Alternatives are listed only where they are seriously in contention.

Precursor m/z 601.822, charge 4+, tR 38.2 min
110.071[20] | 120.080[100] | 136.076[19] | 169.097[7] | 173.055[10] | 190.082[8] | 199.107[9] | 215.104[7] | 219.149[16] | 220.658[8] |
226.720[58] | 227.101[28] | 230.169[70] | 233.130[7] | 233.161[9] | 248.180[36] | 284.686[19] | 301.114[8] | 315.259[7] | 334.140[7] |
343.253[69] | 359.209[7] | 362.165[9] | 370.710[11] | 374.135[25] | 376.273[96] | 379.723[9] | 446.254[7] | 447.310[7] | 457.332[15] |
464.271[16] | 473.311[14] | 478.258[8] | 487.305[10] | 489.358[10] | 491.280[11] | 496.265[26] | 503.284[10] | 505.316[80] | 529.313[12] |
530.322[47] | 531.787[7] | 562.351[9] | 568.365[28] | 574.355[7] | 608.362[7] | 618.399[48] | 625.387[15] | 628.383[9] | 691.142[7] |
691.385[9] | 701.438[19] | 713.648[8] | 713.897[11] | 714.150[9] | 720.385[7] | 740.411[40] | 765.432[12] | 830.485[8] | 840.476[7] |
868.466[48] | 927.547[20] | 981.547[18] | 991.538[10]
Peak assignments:
Imm-F	120.080
y1	376.273
y2	505.316
intact tag	230.169
b1	343.253
y3	618.399
b6	868.466
b5	740.411
b3	568.365
int. PE	227.101
y6^2	496.265
int. PEM(ox)	374.135
y4-CH4SO	701.438
b7	981.547
y6-CH4SO^2	464.271
b4	625.387
y4	765.432
y2-H2O	487.305
y6	991.538
int. GD	173.055
int. FVD	362.165
int. PE-CO	199.107
int. QGD	301.114
y5-CH4SO	830.485
a6	840.476
y7^2	531.787
b4-NH3	608.362
int. VD	215.104
a1	315.259
int. AP	169.097
Best candidate: (tmt)-LPQGDQLFVDAPEM(ox)IEK(tmt)
Chance of being right: 0.99
Competing matches: -
Modified residues: a TMT 6/10/11-plex tag on the N-terminus, oxidation on M14 and a TMT 6/10/11-plex tag on K17; Calculated mass: 2403.2761 Da; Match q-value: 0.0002; Precursor neutral mass: 2403.259 Da

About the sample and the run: The sample analysed here came from Arabidopsis thaliana. The sample was digested using trypsin. The instrument was Q Exactive, and the fragmentation method was HCD.